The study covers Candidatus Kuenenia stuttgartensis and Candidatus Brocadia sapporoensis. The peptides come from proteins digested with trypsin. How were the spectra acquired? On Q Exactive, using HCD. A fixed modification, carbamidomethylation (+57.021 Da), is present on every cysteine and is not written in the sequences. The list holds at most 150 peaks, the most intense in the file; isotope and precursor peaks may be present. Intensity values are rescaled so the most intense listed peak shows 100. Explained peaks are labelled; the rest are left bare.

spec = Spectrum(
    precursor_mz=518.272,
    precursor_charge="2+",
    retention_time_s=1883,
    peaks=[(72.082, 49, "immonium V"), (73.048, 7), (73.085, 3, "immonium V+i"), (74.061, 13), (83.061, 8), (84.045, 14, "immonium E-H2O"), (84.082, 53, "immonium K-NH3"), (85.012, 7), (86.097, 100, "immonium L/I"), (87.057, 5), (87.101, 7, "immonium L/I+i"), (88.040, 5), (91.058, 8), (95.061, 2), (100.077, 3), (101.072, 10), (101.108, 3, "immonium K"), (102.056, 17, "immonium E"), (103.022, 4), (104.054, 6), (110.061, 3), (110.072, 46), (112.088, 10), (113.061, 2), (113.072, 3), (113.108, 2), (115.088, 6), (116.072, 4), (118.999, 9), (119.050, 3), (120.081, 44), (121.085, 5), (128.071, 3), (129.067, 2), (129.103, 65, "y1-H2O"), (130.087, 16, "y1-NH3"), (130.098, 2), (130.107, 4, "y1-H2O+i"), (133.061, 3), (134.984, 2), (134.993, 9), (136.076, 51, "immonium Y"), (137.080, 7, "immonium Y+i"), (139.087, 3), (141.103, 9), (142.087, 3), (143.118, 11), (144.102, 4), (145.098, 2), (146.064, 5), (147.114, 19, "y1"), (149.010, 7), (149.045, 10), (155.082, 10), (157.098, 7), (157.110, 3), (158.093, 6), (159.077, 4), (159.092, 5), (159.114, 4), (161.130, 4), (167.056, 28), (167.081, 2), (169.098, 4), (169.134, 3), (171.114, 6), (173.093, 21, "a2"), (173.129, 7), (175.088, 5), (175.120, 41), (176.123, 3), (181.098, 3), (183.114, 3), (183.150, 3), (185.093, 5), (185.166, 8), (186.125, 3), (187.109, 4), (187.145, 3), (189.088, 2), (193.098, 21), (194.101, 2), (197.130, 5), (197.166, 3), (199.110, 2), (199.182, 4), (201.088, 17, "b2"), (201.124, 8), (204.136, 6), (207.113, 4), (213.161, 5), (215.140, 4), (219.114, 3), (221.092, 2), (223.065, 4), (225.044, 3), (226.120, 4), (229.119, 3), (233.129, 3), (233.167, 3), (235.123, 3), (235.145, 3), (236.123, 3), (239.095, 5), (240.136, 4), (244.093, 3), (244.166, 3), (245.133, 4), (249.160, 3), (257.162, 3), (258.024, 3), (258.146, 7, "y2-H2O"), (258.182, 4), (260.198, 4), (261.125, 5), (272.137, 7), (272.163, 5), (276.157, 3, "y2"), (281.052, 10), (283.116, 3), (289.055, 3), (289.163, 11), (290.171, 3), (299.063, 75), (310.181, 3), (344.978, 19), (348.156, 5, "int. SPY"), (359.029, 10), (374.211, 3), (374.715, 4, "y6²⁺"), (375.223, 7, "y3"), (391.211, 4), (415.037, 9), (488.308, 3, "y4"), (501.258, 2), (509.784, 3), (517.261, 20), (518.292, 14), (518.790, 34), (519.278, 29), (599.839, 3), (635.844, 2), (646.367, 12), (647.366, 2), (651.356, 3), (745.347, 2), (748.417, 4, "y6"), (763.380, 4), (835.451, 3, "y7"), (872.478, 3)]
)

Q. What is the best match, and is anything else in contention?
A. AESPYLVEK
Estimated confidence: 98%